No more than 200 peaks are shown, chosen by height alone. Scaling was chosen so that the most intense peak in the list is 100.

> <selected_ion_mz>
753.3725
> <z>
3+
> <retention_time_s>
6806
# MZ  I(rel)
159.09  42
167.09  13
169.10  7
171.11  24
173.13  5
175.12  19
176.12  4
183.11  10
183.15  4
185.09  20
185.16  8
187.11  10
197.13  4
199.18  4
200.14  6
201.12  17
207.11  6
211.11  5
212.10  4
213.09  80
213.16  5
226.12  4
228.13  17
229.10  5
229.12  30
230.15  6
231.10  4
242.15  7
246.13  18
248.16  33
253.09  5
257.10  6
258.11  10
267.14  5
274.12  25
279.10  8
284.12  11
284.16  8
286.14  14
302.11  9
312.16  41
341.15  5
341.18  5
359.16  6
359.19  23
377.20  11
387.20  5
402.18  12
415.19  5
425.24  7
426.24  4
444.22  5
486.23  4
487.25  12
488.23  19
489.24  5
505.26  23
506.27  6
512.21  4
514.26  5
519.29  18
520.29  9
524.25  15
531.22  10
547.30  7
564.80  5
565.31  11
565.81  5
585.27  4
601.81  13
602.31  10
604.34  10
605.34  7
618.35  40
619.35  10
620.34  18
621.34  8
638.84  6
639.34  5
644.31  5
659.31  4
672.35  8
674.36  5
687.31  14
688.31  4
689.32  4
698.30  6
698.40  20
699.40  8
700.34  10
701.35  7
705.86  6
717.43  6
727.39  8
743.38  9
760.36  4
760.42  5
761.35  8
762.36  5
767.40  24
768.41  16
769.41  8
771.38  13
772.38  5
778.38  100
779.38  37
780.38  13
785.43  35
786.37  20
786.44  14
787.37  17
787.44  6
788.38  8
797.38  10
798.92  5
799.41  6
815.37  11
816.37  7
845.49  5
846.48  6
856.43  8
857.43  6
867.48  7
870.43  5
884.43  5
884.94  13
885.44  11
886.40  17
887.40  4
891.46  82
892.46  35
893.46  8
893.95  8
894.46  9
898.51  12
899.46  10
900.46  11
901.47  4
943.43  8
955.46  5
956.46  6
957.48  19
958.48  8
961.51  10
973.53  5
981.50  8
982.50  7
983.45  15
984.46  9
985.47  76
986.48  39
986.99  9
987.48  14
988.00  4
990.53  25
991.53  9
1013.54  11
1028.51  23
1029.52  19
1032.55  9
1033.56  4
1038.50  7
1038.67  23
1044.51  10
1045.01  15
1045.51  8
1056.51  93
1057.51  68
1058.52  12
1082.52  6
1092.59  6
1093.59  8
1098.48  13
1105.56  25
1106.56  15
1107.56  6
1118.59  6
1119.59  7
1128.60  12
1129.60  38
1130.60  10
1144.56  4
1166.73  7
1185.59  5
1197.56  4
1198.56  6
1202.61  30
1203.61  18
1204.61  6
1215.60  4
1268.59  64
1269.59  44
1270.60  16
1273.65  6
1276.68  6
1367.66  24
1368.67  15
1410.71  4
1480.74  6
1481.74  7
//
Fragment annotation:
- 248.16: y2 +TK
- 377.20: y3 +E
- 505.26: y4 +Q
- 618.35: y5 +L
- 778.38: y6 +C(cam)
- 891.46: y7 +L
- 990.53: y8 +V
- 1105.56: y9 +D
- 1202.61: y10 +P
- 601.81: y10++
- 1273.65: y11 +A
- 893.95: y15++
- 986.99: y16++ +W
- 1044.51: y17++ +D
- 171.11: b2 +GL
- 286.14: b3 +D
- 727.39: b6 +WVR
- 856.43: b7 +E
- 985.47: b8 +E
- 1056.51: b9 +A
- 1268.59: b11 +PD
- 1367.66: b12 +V
- 1480.74: b13 +L
- 230.15: y2-H2O
- 359.19: y3-H2O
- 487.25: y4-H2O
- 488.23: y4-NH3
- 760.36: y6-H2O
- 761.35: y6-NH3
- 1185.59: y10-NH3
- 1038.50: b9-H2O
- 699.40: a6
- 957.48: a8
- 1028.51: a9
- 169.10: internal AP
- 185.09: internal PD-CO
- 185.16: internal VL-CO
- 201.12: internal LD-CO
- 213.09: internal PD
- 213.16: internal VL
- 229.12: internal LD
- 231.10: internal ET
- 242.15: internal LQ
- 246.13: internal LC(cam)-CO
- 258.11: internal QE
- 274.12: internal LC(cam)
- 284.12: internal APD
- 302.11: internal DW
- 312.16: internal PDV
- 341.15: internal QET-H2O
- 359.16: internal QET
- 387.20: internal LC(cam)L
- 402.18: internal C(cam)LQ
- 415.19: internal REE
- 425.24: internal PDVL
- 486.23: internal REEA
- 514.26: internal LDWV
- 531.22: internal C(cam)LQE
- 585.27: internal PDVLC(cam)
- 159.09: imm W
- 426.24: internal PDVL isotope
- 489.24: y4-NH3 isotope
- 506.27: y4 isotope
- 602.31: y10++ isotope
- 619.35: y5 isotope
- 762.36: y6-NH3 isotope
- 779.38: y6 isotope
- 780.38: y6 2nd isotope
- 857.43: b7 isotope
- 892.46: y7 isotope
- 893.46: y7 2nd isotope
- 894.46: y15++ isotope
- 958.48: a8 isotope
- 986.48: b8 isotope
- 987.48: b8 2nd isotope
- 991.53: y8 isotope
- 1029.52: a9 isotope
- 1045.01: y17++ isotope
- 1045.51: y17++ 2nd isotope
- 1057.51: b9 isotope
- 1058.52: b9 2nd isotope
- 1106.56: y9 isotope
- 1107.56: y9 2nd isotope
- 1203.61: y10 isotope
- 1204.61: y10 2nd isotope
- 1269.59: b11 isotope
- 1270.60: b11 2nd isotope
- 1368.67: b12 isotope
- 1481.74: b13 isotope
Shortlist:
1) GLDWVREEAPDVLC(cam)LQETK | 99%
Modified residues: carbamidomethylation on C14 | Precursor mass error: -4.1 ppm | Explained intensity: 64% | Bond coverage: 15 of 18 | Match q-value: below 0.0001 | Protein match: exodeoxyribonuclease III (apex1, A0A8C4E3B2) | Position in protein: 104-122 | Measured neutral mass: 2257.096 Da | Order not shown by the fragments: G1-L2, V5-R6, T18-K19

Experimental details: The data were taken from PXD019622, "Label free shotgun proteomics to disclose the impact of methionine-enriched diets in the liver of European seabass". This sample is of Dicentrarchus labrax origin. Sample conditions: material: liver; time: 85 days of feeding. The protease here was trypsin. Recorded on Q Exactive.